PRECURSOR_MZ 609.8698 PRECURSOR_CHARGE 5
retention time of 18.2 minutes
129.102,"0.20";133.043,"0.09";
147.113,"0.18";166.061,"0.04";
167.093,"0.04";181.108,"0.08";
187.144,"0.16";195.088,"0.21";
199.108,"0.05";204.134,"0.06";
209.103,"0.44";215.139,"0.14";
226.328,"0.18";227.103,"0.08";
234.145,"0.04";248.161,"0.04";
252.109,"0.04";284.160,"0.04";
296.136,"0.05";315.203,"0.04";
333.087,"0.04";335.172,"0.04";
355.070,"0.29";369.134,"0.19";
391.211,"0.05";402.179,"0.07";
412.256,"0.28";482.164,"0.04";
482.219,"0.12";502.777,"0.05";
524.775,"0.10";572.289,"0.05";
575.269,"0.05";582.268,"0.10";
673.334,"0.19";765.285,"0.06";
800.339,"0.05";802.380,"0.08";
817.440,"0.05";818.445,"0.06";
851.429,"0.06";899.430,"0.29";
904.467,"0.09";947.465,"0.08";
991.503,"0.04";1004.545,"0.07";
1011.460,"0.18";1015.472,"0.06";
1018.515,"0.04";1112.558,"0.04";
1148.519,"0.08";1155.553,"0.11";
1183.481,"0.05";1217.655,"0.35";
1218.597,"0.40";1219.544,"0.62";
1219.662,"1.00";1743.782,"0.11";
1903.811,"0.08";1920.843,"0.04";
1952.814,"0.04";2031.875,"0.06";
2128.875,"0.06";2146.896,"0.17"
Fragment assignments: y(8) at 899.430, y(4) at 412.256, b(2) at 195.088, y(1)-H2O at 129.102, y(6) at 673.334, y(1) at 147.113, b(18) at 2146.896, b(15) at 1743.782, imm C(cam) at 133.043, b(16) at 1903.811, y(7) at 802.380, b(18)-H2O at 2128.875, b(17) at 2031.875, y(5) at 572.289, b(3) at 296.136, b(7) at 800.339, y(3) at 315.203, a(2) at 167.093
Possible identities:
- GHTC[+57.0215]KTDQHGKPHC[+57.0215]VC[+57.0215]QDPETC[+57.0215]PPAK (prob. 0.99)
Mods: carbamidomethylation on C4, carbamidomethylation on C14, carbamidomethylation on C16 and carbamidomethylation on C22
Chemical formula: C123H193N41O42S4
Calculated mass: 3044.3110 Da
Error: +0.5 ppm
Backbone bonds with an ion: 13 of 25
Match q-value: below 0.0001
Taxon: Rattus norvegicus
Order not shown by the fragments: G1-H2, C4-D7, Q8-V15, P24-A25
Looks chimeric with: AHC[+57.0215]IQQM[+15.9949]TSK, charge 2, m/z 610.28; its peaks: b(2) at 209.103, y(2) at 234.145, b(3) at 369.134, b(4) at 482.219, y(7) at 851.429, y(8) at 1011.460, y(9) at 1148.519

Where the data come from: The sample under study is from Rattus norvegicus. The sample: strain: Brown Norway; material: visual cortex; treatment: orchiectomy. For digestion, trypsin was used. Instrument of acquisition: Orbitrap Exploris 480.